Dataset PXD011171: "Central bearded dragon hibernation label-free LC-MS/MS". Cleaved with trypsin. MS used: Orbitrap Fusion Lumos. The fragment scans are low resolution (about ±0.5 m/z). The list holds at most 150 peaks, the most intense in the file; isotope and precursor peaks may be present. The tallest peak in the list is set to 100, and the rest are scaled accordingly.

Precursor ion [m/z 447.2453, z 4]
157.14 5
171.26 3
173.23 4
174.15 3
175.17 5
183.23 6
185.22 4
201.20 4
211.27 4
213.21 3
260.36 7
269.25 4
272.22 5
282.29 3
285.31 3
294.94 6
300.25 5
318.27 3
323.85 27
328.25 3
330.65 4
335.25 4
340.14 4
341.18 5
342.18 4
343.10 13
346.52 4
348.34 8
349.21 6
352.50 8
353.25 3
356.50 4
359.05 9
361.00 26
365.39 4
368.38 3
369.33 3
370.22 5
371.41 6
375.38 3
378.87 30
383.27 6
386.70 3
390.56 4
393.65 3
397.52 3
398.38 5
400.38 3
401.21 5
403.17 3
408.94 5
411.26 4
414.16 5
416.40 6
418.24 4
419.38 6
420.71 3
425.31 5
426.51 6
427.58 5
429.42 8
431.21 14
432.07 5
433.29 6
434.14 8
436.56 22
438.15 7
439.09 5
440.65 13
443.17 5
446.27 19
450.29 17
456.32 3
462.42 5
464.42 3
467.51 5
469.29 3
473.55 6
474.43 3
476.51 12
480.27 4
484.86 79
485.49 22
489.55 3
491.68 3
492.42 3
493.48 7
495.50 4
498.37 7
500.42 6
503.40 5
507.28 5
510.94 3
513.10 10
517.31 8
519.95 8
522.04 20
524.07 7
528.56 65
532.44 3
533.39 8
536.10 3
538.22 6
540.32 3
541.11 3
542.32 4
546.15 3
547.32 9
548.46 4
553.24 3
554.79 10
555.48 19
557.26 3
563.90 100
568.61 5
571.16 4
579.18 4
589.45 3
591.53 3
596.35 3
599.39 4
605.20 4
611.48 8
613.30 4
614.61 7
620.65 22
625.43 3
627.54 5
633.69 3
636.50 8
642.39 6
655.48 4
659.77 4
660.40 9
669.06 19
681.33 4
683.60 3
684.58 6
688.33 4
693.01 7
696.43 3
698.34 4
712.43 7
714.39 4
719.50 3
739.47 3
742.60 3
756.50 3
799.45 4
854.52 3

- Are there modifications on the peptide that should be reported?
  No reportable modification.

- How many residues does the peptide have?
  It contains 16 residues.

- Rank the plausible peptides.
    NSFTPLASPDTVKRPR [almost certain, 99%]

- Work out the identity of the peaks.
  272.22 [y2], 655.48 [y5], 756.50 [y6], 378.87 [y6²⁺], 436.56 [y7²⁺], 484.86 [y8²⁺], 323.85 [y8³⁺], 528.56 [y9²⁺], 563.90 [y10²⁺], 620.65 [y11²⁺], 669.06 [y12²⁺], 450.29 [b4], 547.32 [b5], 660.40 [b6], 611.48 [y11-H2O²⁺], 548.46 [b5+i]

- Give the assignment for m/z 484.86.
  m/z 484.86 is labelled y8²⁺, which refers to the last 8 residues (PDTVKRPR), charge 2+.

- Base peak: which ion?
  The identity of the m/z 563.90 peak is y10²⁺: the last 10 residues (ASPDTVKRPR), charge 2+.

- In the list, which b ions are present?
  b4, b5 and b6.

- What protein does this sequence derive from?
  6-phosphofructo-2-kinase/fructose-2,6-bisphosphatase 2 (PFKFB2, A0ABM5G6Q6), residues 508 to 523.